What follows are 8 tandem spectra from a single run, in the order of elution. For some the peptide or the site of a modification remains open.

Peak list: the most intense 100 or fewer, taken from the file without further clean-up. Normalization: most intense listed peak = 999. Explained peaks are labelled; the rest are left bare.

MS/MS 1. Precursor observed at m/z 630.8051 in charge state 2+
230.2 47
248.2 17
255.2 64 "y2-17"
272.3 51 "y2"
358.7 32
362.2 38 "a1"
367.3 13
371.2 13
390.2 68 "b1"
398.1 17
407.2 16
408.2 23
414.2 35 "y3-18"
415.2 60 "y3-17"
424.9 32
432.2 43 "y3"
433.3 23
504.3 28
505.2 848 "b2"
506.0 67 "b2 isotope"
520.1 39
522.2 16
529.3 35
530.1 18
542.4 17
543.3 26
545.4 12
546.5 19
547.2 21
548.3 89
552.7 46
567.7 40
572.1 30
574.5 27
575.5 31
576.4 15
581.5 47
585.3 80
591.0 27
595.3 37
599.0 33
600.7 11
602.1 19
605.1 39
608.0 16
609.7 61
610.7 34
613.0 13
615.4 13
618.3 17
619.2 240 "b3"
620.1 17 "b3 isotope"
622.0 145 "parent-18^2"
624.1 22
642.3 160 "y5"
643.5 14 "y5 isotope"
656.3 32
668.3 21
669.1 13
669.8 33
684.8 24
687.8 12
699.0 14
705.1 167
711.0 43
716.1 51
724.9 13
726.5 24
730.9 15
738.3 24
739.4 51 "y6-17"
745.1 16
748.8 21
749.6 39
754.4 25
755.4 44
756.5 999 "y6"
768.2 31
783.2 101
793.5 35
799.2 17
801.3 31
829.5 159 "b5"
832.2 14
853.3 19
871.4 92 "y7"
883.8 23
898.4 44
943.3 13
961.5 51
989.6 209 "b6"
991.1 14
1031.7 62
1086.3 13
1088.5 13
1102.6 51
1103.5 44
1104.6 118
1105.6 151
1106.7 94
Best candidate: (+229.16)-C(+57.02)DNPLC(+57.02)PR
Match confidence: very high
Molecular formula: C48[13C]4H86N15[15N]O16S2
Calculated monoisotopic mass: 1259.5954 Da
Bonds covered: 5 of 7
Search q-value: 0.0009
Species: Paratrimastix pyriformis
Precursor neutral mass: 1259.596 Da

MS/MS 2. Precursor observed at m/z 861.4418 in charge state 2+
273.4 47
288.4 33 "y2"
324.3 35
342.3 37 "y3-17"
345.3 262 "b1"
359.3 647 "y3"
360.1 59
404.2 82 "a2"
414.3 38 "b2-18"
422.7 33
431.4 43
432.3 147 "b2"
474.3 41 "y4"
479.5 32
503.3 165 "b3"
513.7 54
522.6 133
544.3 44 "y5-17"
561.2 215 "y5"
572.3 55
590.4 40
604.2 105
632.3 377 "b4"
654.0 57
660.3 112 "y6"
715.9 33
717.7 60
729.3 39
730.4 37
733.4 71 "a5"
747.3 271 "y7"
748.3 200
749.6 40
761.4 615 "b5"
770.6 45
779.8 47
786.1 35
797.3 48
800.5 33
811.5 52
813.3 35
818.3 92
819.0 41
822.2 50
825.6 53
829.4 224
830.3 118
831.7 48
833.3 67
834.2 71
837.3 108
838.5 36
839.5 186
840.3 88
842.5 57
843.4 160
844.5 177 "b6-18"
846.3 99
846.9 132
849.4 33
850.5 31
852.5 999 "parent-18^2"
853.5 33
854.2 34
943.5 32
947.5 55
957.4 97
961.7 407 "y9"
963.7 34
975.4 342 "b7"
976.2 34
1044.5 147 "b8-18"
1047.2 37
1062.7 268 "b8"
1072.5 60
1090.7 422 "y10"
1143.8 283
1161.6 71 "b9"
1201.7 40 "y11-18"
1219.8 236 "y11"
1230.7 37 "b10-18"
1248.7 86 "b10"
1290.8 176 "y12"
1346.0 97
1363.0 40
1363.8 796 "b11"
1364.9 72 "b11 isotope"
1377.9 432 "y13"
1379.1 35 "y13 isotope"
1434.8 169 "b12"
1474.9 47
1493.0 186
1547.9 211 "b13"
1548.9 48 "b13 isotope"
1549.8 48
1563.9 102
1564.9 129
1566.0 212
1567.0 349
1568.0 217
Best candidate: (+229.16)-DSAEQ(+0.98)TLSVSDALR
Match confidence: very high
Molecular formula: C68[13C]4H121N18[15N]O29
Calculated monoisotopic mass: 1720.8682 Da
Bonds covered: 12 of 13
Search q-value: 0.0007
Precursor neutral mass: 1720.869 Da

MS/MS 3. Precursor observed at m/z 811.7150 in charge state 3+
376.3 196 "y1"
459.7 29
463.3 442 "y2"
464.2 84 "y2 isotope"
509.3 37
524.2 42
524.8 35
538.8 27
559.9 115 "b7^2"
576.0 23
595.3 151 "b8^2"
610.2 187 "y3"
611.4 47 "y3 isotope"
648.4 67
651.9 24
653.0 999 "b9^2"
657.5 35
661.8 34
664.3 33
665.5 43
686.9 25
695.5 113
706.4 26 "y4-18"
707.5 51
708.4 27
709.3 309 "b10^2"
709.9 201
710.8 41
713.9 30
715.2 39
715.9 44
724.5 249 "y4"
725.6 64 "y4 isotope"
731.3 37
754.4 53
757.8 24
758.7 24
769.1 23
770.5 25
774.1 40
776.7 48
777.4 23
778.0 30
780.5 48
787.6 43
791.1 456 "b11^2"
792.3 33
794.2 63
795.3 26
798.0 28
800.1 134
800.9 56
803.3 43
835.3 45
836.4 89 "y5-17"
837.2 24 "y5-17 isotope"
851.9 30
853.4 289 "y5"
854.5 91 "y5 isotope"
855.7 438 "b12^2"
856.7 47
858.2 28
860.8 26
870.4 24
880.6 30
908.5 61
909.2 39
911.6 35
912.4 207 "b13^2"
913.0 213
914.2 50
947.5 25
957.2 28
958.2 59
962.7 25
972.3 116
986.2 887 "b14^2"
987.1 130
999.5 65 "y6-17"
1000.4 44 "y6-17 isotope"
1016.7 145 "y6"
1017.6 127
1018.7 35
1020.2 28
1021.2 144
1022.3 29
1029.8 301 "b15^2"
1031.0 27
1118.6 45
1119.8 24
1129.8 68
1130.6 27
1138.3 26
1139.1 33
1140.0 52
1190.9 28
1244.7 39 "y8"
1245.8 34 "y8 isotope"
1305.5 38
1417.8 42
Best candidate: (+229.16)-MHC(+57.02)MEEAADLYQ(+0.98)NFSK(+229.16)
Match confidence: high
Also possible: (+229.16)-MHC(+57.02)MEEAADLYQN(+0.98)FSK(+229.16) - very low
Same sequence; the site is what is uncertain.
Molecular formula: C99[13C]8H163N23[15N]2O33S3
Calculated monoisotopic mass: 2432.1216 Da
Bonds covered: 9 of 15
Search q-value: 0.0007
Species: Paratrimastix pyriformis
Precursor neutral mass: 2432.123 Da

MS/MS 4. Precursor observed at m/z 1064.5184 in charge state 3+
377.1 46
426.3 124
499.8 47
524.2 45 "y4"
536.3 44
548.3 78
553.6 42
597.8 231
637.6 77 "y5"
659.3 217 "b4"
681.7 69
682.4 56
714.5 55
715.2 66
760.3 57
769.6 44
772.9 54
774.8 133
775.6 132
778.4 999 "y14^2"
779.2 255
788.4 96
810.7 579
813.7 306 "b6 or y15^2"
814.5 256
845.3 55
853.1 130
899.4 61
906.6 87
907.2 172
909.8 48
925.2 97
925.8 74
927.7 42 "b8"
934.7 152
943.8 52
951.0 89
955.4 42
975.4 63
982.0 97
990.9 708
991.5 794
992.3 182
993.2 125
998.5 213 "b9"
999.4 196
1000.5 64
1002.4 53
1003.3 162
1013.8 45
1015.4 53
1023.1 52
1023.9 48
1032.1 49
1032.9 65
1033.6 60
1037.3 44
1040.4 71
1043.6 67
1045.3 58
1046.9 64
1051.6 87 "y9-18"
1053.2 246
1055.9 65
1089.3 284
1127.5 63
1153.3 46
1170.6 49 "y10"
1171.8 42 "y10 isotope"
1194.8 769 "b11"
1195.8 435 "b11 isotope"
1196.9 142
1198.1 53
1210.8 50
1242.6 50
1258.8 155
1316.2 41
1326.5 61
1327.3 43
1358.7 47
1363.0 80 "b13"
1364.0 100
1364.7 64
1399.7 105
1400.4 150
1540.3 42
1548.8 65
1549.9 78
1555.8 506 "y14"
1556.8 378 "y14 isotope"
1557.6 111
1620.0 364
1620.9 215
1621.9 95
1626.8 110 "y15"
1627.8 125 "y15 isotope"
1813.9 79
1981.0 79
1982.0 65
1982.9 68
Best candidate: (+229.16)-MVAQPGGGAPVPAW(+15.99)APGC(+57.02)ATC(+57.02)SGQLFSDR via the M+1 peak
Match confidence: very low
Also possible: (+229.16)-MVAQPGGGAPVPAWAP(+15.99)GC(+57.02)ATC(+57.02)SGQLFSDR via the M+1 peak - very low; (+229.16)-M(+15.99)VAQPGGGAPVPAWAPGC(+57.02)ATC(+57.02)SGQLFSDR via the M+1 peak - very low
Same sequence; the site is what is uncertain.
Species: Paratrimastix pyriformis
Precursor neutral mass: 3190.533 Da (M+1 peak)

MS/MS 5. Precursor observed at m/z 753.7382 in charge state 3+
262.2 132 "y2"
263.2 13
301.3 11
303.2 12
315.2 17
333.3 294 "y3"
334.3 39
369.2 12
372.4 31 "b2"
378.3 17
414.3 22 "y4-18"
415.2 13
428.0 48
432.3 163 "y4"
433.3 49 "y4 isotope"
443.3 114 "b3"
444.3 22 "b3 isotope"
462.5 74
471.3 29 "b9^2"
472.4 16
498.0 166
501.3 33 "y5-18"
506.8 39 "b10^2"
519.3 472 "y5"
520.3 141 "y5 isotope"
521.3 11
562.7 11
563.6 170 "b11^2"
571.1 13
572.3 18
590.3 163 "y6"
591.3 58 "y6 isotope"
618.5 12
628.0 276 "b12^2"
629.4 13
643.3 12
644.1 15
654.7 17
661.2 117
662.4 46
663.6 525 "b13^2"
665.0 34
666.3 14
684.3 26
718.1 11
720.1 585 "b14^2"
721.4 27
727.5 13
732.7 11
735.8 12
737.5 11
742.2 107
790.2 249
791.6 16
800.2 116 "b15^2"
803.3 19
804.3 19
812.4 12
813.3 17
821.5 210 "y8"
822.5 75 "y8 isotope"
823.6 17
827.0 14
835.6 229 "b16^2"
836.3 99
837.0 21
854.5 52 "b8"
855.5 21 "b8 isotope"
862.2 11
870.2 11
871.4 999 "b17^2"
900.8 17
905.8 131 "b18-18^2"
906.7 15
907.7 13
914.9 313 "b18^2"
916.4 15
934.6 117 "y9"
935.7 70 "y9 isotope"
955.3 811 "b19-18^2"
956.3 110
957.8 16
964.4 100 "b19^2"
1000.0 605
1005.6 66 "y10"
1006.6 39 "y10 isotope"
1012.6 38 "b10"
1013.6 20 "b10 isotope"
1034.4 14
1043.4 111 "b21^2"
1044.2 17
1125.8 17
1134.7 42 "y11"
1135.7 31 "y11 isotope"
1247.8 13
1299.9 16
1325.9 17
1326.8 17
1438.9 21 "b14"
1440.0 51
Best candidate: (+229.16)-AAAPGSAVSALEAIC(+57.02)AASVASR
Match confidence: very high
Molecular formula: C92[13C]4H164N27[15N]O32S
Calculated monoisotopic mass: 2258.1892 Da
Bonds covered: 16 of 21
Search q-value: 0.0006
Species: Paratrimastix pyriformis
Precursor neutral mass: 2258.193 Da

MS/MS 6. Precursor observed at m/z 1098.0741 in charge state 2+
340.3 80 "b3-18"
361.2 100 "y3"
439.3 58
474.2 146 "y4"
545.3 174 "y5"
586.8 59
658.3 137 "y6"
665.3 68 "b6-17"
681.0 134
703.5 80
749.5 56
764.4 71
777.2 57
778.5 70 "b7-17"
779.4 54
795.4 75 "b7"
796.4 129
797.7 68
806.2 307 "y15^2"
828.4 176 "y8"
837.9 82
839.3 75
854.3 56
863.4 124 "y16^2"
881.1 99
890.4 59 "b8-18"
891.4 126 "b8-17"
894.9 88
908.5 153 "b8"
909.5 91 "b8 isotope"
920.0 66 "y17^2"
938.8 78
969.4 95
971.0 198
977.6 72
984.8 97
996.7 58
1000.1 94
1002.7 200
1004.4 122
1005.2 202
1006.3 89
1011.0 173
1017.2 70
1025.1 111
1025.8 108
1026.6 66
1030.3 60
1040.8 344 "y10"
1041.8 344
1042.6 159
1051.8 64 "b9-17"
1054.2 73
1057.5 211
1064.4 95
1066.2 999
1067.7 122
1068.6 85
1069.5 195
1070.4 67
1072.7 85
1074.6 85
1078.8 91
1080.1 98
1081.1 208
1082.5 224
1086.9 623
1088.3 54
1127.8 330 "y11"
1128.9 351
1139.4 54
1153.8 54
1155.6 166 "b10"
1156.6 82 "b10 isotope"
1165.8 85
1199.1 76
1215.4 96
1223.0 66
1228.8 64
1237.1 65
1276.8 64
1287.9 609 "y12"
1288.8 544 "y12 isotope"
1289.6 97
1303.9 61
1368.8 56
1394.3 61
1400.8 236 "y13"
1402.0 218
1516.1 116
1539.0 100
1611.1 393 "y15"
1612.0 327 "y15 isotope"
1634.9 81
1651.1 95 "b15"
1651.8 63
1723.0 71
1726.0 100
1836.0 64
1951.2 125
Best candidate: ELDINPLLC(+57.02)SPDGILALDAR
Match confidence: very high
Molecular formula: C95H159N25O32S
Calculated monoisotopic mass: 2194.1304 Da
Bonds covered: 12 of 19
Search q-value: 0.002
Species: Paratrimastix pyriformis
Precursor neutral mass: 2194.134 Da

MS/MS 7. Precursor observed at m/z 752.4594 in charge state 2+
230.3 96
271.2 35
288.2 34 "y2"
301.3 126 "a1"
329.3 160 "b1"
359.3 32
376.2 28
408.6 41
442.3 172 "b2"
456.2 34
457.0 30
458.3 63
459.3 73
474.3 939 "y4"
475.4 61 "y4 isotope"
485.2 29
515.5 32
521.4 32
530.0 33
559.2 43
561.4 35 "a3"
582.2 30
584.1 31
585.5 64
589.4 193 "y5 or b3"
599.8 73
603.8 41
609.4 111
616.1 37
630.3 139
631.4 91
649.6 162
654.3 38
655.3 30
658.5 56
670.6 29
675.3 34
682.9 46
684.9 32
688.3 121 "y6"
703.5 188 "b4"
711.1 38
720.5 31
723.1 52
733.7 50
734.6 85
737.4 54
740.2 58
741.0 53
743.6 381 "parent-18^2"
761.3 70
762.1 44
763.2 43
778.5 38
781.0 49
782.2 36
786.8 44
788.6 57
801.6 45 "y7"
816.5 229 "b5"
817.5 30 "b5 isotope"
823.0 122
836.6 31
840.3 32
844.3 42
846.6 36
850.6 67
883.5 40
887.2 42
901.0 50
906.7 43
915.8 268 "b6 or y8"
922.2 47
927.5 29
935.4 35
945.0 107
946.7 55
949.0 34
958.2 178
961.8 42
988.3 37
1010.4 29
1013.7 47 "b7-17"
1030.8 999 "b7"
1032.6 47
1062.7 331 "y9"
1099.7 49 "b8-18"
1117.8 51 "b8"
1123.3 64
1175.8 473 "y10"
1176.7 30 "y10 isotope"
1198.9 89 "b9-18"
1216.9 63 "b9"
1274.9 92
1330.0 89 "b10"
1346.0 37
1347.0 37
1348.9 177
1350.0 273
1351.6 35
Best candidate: (+229.16)-VLFNIVDSVIR
Match confidence: very high
Molecular formula: C67[13C]4H119N16[15N]O18
Calculated monoisotopic mass: 1502.9024 Da
Bonds covered: 8 of 10
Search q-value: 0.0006
Species: Paratrimastix pyriformis
Precursor neutral mass: 1502.904 Da

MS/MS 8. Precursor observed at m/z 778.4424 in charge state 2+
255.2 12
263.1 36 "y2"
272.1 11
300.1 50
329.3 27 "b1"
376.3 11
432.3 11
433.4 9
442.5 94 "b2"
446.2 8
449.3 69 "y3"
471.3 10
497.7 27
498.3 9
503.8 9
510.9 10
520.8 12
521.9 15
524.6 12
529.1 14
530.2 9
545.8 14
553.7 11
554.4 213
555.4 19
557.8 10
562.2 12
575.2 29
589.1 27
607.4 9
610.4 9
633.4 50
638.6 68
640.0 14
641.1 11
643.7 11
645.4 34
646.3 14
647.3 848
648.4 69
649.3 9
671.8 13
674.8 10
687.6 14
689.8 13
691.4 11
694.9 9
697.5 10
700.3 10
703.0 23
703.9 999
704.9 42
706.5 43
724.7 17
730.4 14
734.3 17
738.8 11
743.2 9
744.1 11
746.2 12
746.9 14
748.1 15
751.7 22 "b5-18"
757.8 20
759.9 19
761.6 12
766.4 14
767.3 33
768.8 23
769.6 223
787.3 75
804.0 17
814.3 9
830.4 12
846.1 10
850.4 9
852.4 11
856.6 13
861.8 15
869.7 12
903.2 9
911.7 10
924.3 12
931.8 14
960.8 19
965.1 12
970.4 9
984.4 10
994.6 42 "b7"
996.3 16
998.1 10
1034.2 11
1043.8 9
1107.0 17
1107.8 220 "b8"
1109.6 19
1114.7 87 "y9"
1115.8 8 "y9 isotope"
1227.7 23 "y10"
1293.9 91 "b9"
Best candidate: (+229.16)-VIPTEPQIWLM
Match confidence: very high
Molecular formula: C71[13C]4H119N14[15N]O18S
Calculated monoisotopic mass: 1554.8683 Da
Bonds covered: 5 of 10
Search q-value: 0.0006
Species: Paratrimastix pyriformis
Precursor neutral mass: 1554.870 Da

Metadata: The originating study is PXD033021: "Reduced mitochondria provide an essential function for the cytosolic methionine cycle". The analysed material came from Paratrimastix pyriformis. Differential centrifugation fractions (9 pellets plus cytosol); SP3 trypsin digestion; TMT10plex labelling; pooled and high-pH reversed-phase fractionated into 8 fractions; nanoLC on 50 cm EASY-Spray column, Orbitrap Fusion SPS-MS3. Sample details: material: cells; tmt channels: differential centrifugation subcellular fractions (LOPIT). Digestion enzyme: trypsin. Instrument: Orbitrap Fusion (fragmentation by CID). MS2 resolution: low (0.5 m/z tolerance).